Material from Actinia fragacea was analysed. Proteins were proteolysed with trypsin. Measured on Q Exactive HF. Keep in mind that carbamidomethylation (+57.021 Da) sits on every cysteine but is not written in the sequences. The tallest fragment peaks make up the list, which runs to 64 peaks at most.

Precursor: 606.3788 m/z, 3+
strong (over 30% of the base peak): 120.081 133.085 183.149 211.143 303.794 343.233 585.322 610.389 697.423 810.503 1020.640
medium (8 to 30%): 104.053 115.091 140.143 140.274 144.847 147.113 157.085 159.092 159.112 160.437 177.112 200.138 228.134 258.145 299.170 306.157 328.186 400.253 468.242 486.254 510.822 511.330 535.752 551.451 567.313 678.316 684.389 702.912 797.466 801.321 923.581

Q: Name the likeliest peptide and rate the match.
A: VSGLLDVLPILSPLGPVK (prob. 99%)

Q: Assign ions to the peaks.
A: {"147.113": "y_1", "159.112": "a_2", "183.149": "LP-CO internal", "211.143": "LP internal", "258.145": "SGL internal", "328.186": "LDV internal", "343.233": "y_3", "400.253": "y_4", "510.822": "y_10(2+)", "567.313": "b_6-H2O", "585.322": "b_6", "610.389": "y_6", "684.389": "b_7", "697.423": "y_7", "797.466": "b_8", "810.503": "y_8", "923.581": "y_9", "1020.640": "y_10"}

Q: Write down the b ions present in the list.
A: b6, b7 and b8.